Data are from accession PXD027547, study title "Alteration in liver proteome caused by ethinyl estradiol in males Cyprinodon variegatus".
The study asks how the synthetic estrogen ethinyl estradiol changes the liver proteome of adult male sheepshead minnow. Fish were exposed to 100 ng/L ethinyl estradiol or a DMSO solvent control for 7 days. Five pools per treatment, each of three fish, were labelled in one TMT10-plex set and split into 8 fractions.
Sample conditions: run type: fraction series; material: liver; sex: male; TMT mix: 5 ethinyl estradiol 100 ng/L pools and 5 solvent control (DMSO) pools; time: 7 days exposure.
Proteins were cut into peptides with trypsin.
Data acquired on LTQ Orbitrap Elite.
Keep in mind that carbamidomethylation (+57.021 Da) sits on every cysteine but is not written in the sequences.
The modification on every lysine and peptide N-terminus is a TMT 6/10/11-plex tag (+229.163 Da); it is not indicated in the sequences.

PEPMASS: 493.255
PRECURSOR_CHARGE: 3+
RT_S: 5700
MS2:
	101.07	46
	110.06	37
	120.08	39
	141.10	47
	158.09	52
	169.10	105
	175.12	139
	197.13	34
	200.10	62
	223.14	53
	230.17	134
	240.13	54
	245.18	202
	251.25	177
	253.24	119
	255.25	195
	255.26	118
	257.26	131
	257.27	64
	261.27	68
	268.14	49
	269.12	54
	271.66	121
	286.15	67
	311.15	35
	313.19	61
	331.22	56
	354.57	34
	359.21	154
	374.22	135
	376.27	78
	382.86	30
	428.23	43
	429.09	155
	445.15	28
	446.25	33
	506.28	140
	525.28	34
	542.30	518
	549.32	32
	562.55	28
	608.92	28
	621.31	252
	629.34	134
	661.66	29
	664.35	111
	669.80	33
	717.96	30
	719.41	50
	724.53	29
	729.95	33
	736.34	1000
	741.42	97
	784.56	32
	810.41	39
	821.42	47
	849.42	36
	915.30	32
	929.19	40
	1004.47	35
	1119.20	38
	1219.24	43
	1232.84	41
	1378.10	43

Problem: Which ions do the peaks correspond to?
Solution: y1 +R (175.12), y3 +AQ (374.22), y5 +PA (542.30), y5++ (271.66), y6 +S (629.34), b1 +E (359.21), b2 +F (506.28), b3 +D (621.31), b4 +D (736.34), b5 +L (849.42), y1-NH3 (158.09), y2-NH3 (286.15), y4-NH3 (428.23), y5-NH3 (525.28), a1 (331.22), a5 (821.42), int PA-CO (141.10), int PA (169.10), int AQ (200.10), int PAA (240.13), immonium Q (101.07), immonium F (120.08), cleaved tag (230.17)

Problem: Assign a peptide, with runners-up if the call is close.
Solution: EFDDLSPAAQR 99%

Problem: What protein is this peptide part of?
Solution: Calcium-transporting ATPase (A0A3Q2G8D6), residues 656 to 666; it is shared, with other genes numbering 1.

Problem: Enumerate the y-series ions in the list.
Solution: y1, y3, y5 and y6.

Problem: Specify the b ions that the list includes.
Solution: b1, b2, b3, b4 and b5.

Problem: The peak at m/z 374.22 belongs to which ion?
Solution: Identity of m/z 374.22: y3 - the last 3 residues (AQR), charge 1+.